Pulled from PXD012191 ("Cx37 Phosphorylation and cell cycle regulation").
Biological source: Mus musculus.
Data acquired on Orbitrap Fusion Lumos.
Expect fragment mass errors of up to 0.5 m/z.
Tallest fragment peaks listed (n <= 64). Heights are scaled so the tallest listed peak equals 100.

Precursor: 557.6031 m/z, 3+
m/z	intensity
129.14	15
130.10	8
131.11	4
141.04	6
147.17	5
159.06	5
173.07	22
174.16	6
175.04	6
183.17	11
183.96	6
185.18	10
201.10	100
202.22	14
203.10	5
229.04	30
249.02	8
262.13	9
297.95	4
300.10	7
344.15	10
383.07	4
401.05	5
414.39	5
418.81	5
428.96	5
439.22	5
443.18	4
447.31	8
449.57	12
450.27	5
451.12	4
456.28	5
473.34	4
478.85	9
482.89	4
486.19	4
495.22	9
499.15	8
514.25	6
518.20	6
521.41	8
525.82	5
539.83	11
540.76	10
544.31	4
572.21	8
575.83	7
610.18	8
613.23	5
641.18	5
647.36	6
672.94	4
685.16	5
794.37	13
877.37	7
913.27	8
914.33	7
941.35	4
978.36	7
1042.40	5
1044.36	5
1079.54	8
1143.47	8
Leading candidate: DIDLATTM[Oxidation]FEAGKDK [confident]
Modified residues: oxidation on M8 | Molecular formula: C71H115N17O27S | Theoretical neutral mass: 1669.7869 Da | Precursor mass error: +0.3 ppm | Matched intensity: 41% | Source protein: PDZ domain-containing protein GIPC2 (Gipc2, Q9Z2H7) | Organism: Mus musculus | Precursor neutral mass: 1669.787 Da
Peaks accounted for:
129.14	15	y(1)-H2O
130.10	8	n/a
131.11	4	n/a
141.04	6	n/a
147.17	5	y(1)
159.06	5	n/a
173.07	22	n/a
174.16	6	n/a
175.04	6	n/a
183.17	11	n/a
183.96	6	n/a
185.18	10	n/a
201.10	100	a(2)
202.22	14	n/a
203.10	5	n/a
229.04	30	b(2)
249.02	8	n/a
262.13	9	y(2)
297.95	4	n/a
300.10	7	n/a
344.15	10	b(3)
383.07	4	n/a
401.05	5	n/a
414.39	5	n/a
418.81	5	n/a
428.96	5	n/a
439.22	5	n/a
443.18	4	n/a
447.31	8	y(4)
449.57	12	n/a
450.27	5	n/a
451.12	4	n/a
456.28	5	n/a
473.34	4	n/a
478.85	9	n/a
482.89	4	n/a
486.19	4	n/a
495.22	9	n/a
499.15	8	n/a
514.25	6	n/a
518.20	6	y(5)
521.41	8	n/a
525.82	5	n/a
539.83	11	n/a
540.76	10	n/a
544.31	4	n/a
572.21	8	y(10)++
575.83	7	n/a
610.18	8	n/a
613.23	5	n/a
641.18	5	n/a
647.36	6	y(6)
672.94	4	n/a
685.16	5	n/a
794.37	13	y(7)
877.37	7	b(8)
913.27	8	n/a
914.33	7	n/a
941.35	4	y(8)
978.36	7	n/a
1042.40	5	y(9)
1044.36	5	n/a
1079.54	8	n/a
1143.47	8	y(10)